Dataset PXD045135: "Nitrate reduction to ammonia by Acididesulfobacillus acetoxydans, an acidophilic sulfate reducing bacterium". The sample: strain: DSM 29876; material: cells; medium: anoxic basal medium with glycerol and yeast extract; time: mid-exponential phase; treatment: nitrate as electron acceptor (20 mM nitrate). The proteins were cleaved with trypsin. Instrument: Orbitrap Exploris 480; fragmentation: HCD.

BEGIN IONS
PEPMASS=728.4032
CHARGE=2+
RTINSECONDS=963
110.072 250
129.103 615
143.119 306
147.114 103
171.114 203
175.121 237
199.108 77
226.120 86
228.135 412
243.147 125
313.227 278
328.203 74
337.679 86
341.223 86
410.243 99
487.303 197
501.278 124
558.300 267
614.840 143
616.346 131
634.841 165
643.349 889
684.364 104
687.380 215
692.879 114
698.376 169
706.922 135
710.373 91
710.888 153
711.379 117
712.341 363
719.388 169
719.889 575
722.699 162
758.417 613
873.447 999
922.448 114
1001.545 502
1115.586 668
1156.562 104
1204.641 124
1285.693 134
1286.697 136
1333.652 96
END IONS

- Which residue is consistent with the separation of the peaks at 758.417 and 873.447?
  They sit 115.030 apart, and that matches aspartate (D) (residue mass 115.027).

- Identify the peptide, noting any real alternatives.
  AVGLNKDAAEAAGIR
Match confidence: 0.99
Also possible: n/a

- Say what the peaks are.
  y1 at 175.12 | y5 at 487.30 | y6 at 616.35 | y7 at 687.38 | y8 at 758.42 | y9 at 873.45 | y10 at 1001.55 | y10(2+) at 501.28 | y11 at 1115.59 | y11(2+) at 558.30 | y12(2+) at 614.84 | y13 at 1285.69 | y13(2+) at 643.35 | y14(2+) at 692.88 | b2 at 171.11 | b3 at 228.14 | b4 at 341.22 | b7 at 698.38 | y3-NH3 at 328.20 | y13-NH3(2+) at 634.84 | y14-NH3(2+) at 684.36 | a2 at 143.12 | a4 at 313.23 | prec-H2O(2+) at 719.39 | prec-NH3(2+) at 719.89 | internal NK at 243.15 | y13 13C at 1286.70

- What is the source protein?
  Branched-chain amino acid ABC transporter, permease protein (DEACI_0590, A0A8S0W852), residues 242 to 256.

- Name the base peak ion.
  Identity of m/z 873.447: y9 - the last 9 residues (DAAEAAGIR), charge 1+.